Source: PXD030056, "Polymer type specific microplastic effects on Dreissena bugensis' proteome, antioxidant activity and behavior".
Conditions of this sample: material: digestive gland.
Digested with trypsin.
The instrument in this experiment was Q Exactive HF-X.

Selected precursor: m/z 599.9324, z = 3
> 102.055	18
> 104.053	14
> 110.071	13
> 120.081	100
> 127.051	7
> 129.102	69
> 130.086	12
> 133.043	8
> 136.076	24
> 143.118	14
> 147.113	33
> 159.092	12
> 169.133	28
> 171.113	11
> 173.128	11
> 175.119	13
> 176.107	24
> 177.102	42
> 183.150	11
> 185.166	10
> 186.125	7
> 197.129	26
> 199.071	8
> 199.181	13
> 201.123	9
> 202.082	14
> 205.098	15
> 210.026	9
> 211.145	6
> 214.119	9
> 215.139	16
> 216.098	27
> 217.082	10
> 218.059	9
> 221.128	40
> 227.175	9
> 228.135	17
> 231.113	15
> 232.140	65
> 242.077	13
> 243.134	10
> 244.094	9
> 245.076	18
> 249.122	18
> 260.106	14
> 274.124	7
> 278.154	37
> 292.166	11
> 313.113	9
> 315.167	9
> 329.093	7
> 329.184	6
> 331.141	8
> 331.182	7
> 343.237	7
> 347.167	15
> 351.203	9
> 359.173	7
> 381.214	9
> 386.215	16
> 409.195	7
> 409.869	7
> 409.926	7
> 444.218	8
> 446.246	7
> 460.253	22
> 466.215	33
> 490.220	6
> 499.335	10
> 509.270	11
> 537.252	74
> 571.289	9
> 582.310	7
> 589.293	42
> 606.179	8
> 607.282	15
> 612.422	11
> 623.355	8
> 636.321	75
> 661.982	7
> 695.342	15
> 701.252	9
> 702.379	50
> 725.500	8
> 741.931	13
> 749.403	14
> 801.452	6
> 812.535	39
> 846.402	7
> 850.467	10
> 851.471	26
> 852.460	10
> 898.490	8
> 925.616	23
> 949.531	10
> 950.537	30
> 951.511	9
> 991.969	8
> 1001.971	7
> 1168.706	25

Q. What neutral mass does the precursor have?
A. From (m/z − 1.00728) × 3 we get 1796.775 Da.

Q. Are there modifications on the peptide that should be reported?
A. Yes - carbamidomethylation on C5.

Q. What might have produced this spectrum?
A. GSDEC(cam)GIESNIVAGMMK
Certainty: almost certain, 99%
Could also be: nothing close

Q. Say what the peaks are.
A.
- 102.055: immonium E
- 104.053: immonium M
- 127.051: b2-H2O
- 129.102: y1-H2O
- 130.086: y1-NH3
- 133.043: immonium C(cam)
- 147.113: y1
- 205.098: y3^2
- 228.135: int(VAG)
- 242.077: b3-H2O
- 260.106: int(AGM)
- 278.154: y2
- 315.167: int(SNI)
- 331.141: int(C(cam)GI)
- 359.173: int(VAGM)
- 409.195: y3
- 466.215: y4
- 537.252: y5
- 606.179: b6
- 636.321: y6
- 701.252: b7-H2O
- 749.403: y7
Likely co-fragmented peptide: GFITNVNEISLIRPVK (3+), giving y4 499.335, y5 612.422, y6 725.500, y7 812.535, y8 925.616, y10 1168.706